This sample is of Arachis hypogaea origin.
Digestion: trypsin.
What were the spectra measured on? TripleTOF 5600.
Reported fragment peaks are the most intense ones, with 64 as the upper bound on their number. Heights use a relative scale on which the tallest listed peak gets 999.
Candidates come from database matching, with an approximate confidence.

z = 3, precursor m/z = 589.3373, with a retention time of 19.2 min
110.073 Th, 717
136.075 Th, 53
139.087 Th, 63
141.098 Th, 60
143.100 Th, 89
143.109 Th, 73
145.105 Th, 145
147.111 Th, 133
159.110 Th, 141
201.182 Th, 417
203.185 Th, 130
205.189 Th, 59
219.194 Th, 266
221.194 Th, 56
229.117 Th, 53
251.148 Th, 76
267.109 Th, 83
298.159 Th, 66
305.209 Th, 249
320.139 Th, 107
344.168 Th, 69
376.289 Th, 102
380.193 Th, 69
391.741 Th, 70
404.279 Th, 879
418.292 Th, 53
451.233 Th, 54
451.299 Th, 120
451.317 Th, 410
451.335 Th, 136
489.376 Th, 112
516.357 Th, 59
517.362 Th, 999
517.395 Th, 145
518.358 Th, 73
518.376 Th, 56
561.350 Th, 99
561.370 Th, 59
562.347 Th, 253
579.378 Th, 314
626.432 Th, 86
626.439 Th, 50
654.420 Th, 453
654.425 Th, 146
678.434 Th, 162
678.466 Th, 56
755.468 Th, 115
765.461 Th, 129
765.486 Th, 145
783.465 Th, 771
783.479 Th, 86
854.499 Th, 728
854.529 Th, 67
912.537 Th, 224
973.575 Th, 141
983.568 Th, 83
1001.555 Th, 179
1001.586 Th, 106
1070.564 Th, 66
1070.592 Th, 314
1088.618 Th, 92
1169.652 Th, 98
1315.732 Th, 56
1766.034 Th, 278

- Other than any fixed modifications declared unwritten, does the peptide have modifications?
  Yes, an iTRAQ 8-plex tag on the N-terminus and an iTRAQ 8-plex tag on K10.

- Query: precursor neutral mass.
  1764.990 Da = 3 × (m/z − 1.00728).

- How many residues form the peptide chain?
  10 residues.

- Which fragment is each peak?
  517.362 is b2, 404.279 is b1, 783.465 is b4, 854.499 is b5, 110.073 is imm H, 451.317 is y1, 1070.592 is b7-H2O, 579.378 is y2, 1766.034 is p, 562.347 is y2-NH3, 912.537 is y5, 678.434 is y3, 654.425 is b3, 765.486 is y4, 973.575 is a6, 765.461 is b4-H2O, 755.468 is a4, 489.376 is a2, 1001.586 is b6, 376.289 is a1, 1169.652 is b8-H2O, 1088.618 is b7, 626.432 is a3, 983.568 is y6, 267.109 is HE internal, 251.148 is LH internal, 380.193 is LHE internal, 1315.732 is b9

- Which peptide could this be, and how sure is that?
  - [iTRAQ8plex]-VLHEAFSVQK[iTRAQ8plex] [almost certain]

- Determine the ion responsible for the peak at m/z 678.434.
  The signal at m/z 678.434 corresponds to y3, namely the last 3 residues (VQK), charge 1+.

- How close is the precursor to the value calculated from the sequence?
  Compared with the calculated m/z (589.3522), the error amounts to -25.3 ppm.

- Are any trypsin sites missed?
  No site was missed.

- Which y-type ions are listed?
  y1, y2, y3, y4, y5 and y6.